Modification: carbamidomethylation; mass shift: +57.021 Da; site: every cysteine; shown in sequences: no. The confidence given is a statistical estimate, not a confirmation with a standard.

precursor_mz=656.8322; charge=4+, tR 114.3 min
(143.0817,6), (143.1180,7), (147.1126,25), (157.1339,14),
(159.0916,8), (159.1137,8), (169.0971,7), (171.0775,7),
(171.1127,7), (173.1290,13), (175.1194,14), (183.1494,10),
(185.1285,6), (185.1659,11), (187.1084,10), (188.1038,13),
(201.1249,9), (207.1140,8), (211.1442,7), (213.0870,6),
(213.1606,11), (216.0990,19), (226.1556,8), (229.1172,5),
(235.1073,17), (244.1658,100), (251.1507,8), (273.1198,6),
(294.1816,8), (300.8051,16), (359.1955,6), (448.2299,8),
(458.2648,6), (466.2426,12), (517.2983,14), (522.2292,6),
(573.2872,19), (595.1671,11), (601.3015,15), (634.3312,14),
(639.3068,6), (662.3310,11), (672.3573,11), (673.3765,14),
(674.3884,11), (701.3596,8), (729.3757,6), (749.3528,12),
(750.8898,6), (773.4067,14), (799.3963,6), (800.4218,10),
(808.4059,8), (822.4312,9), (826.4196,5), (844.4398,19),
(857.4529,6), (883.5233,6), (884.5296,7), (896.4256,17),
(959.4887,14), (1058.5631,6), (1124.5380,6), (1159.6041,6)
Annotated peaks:
147.1126 y1 +K
294.1816 y2 +F
822.4312 y7
959.4887 y8 +H
1058.5631 y9 +V
1159.6041 y10 +T
701.3596 y14^2
750.8898 y15^2 +V
808.4059 y16^2 +D
251.1507 b2 +LH
466.2426 b5 +GGT
634.3312 b7 +PA
749.3528 b8 +N(deam)
896.4256 b9 +F
1124.5380 b11 +LD
799.3963 y16-18^2
448.2299 b5-18
216.0990 int GGT
Candidate: LHGGTPAN(deam)FLDVGGGATVHQVTEAFK
How sure: 98%
Runners-up: none found
Modifications: deamidation on N8
Precursor error: -1.3 ppm
Share of listed intensity explained: 26%
Bonds covered: 14 of 25
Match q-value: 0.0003
Observed mass: 2623.300 Da
Order taken from the database: L1-H2, G3-T5, P6-A7, G13-A16, Q20-A24

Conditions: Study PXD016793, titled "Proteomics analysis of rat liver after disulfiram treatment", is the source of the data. Species: Rattus norvegicus. The digest was prepared with trypsin. The instrument in this experiment was Q Exactive; ions were fragmented by HCD.